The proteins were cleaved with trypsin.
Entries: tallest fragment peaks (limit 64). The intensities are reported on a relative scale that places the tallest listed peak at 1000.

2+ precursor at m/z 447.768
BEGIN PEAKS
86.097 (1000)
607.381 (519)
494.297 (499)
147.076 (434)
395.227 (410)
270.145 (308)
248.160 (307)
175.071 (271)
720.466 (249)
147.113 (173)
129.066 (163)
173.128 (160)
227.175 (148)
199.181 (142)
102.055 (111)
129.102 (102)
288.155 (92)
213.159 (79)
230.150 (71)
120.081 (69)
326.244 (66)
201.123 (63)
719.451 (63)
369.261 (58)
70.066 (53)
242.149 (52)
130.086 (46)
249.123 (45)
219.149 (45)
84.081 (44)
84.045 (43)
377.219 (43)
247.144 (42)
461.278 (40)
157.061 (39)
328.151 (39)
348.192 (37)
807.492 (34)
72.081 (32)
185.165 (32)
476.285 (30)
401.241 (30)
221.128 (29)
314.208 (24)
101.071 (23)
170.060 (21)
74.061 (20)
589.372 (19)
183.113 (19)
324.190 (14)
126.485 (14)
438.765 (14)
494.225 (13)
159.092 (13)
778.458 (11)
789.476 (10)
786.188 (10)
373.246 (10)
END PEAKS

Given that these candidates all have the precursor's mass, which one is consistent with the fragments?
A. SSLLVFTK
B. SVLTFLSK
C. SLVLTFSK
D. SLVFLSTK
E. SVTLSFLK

Answer: A

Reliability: 99%
Peak identities: immonium V = 72.081, immonium T = 74.061, immonium K-NH3 = 84.081, immonium L/I = 86.097, immonium F = 120.081, y1-H2O = 129.102, y1-NH3 = 130.086, a2 = 147.076, y1 = 147.113, b2-H2O = 157.061, int(SL-CO) = 173.128, b2 = 175.071, int(SL-H2O) = 183.113, int(LV-CO) = 185.165, int(LL-CO) = 199.181, int(SL) = 201.123, int(LV) = 213.159, int(VF-CO) = 219.149, int(FT-CO) = 221.128, int(LL) = 227.175, y2-H2O = 230.150, int(VF) = 247.144, y2 = 248.160, int(FT) = 249.123, b3-H2O = 270.145, b3 = 288.155, int(SLL) = 314.208, int(LLV) = 326.244, int(VFT) = 348.192, a4 = 373.246, y3-H2O = 377.219, y3 = 395.227, b4 = 401.241, precursor-H2O++ = 438.765, int(LVFT) = 461.278, y4-H2O = 476.285, y4 = 494.297, y5-H2O = 589.372, y5 = 607.381, y6 = 720.466, y7 = 807.492